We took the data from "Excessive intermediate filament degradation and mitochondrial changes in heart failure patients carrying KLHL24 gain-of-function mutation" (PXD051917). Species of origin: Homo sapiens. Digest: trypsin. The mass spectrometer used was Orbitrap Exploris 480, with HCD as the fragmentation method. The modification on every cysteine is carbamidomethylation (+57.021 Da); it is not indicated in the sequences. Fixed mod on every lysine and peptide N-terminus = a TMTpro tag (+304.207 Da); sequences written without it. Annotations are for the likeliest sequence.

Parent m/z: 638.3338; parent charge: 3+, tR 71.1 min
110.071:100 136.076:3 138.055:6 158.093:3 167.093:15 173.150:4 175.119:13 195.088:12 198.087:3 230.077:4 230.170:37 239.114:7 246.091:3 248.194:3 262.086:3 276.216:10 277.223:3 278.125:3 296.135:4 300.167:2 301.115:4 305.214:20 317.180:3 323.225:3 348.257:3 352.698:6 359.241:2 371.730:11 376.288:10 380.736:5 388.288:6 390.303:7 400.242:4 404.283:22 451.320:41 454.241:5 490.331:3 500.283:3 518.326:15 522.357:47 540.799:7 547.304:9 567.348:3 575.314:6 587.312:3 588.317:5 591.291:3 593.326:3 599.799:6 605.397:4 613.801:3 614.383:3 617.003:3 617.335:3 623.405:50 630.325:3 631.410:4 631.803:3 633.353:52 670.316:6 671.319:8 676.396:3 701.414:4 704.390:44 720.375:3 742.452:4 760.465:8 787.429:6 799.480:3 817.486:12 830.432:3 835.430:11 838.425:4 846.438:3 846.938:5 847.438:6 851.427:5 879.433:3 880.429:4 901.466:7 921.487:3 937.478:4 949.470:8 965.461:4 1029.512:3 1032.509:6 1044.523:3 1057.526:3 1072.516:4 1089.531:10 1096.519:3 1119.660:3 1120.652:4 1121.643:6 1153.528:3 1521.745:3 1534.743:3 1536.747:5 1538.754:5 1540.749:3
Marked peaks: 451.32 y(1) +K | 522.36 y(2) +A | 623.41 y(3) +T | 760.47 y(4) +H | 380.74 y(4)^2 | 817.49 y(5) +G | 404.28 b(1) +V | 518.33 b(2) +N | 633.35 b(3) +D | 704.39 b(4) +A | 835.43 b(5) +M | 949.47 b(6) +N | 1096.52 b(7) +M(+15.99) | 1153.53 b(8) +G | 605.40 y(3)-H2O | 742.45 y(4)-H2O | 371.73 y(4)-H2O^2 | 799.48 y(5)-H2O | 400.24 y(5)-H2O^2 | 1032.51 b(7)-CH4SO | 1089.53 b(8)-CH4SO | 376.29 a(1) | 490.33 a(2) | 676.40 a(4) | 617.00 p-CH4SO^3 | 167.09 internal GH-CO | 195.09 internal GH | 230.08 internal ND | 239.11 internal HT | 246.09 internal MN | 262.09 internal NM(+15.99) | 278.13 internal GHT-H2O | 296.14 internal GHT | 301.12 internal NDA | 110.07 imm(H) | 305.21 whole tag | 617.34 p-CH4SO^3 M+1
Best hit: VNDAMNM(+15.99)GHTAK (highly likely); or VNDAM(+15.99)NMGHTAK (less likely)
Same sequence; the site is what is uncertain.
Modified residues: oxidation on M7 | Cleavages seen: 11 of 11 | Protein's organism: Homo sapiens | Measured neutral mass: 1911.980 Da | Stretches of unproven order: none